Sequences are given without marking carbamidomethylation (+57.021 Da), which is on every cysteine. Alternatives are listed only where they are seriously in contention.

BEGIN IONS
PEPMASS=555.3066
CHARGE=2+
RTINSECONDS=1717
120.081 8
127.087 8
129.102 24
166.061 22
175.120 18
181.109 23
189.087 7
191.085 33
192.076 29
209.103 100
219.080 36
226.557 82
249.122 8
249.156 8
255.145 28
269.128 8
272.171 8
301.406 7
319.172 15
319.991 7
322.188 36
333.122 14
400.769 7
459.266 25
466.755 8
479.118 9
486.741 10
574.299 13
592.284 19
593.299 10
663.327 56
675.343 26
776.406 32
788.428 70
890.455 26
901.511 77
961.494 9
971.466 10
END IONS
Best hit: AHLLTDNLGR
Assignment confidence: very high, 99%
Next best: none found
Modified residues: none
Intensity explained: 41%
Cleavages seen: 6 of 9
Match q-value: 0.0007
Measured neutral mass: 1108.599 Da
Stretches of unproven order: A1-H2, N7-G9
Peak annotations: 175.120 is y1; 459.266 is y4; 574.299 is y5; 675.343 is y6; 788.428 is y7; 901.511 is y8; 209.103 is b2; 322.188 is b3; 181.109 is a2
Likely interfering peptide: M(ox)ANLACIGSR/2 at m/z 554.77, with 219.080 is b2; 319.172 is y3; 333.122 is b3; 592.284 is y5; 663.327 is y6; 776.406 is y7; 890.455 is y8; 961.494 is y9

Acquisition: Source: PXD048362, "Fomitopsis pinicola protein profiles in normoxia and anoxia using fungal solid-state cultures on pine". Derived from Fomitopsis pinicola. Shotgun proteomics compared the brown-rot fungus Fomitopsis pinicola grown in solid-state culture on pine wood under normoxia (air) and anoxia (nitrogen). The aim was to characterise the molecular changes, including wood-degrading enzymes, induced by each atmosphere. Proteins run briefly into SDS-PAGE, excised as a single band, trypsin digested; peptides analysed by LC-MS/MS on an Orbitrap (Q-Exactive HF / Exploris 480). Proteolytic enzyme: trypsin. Data were collected on Orbitrap Exploris 480.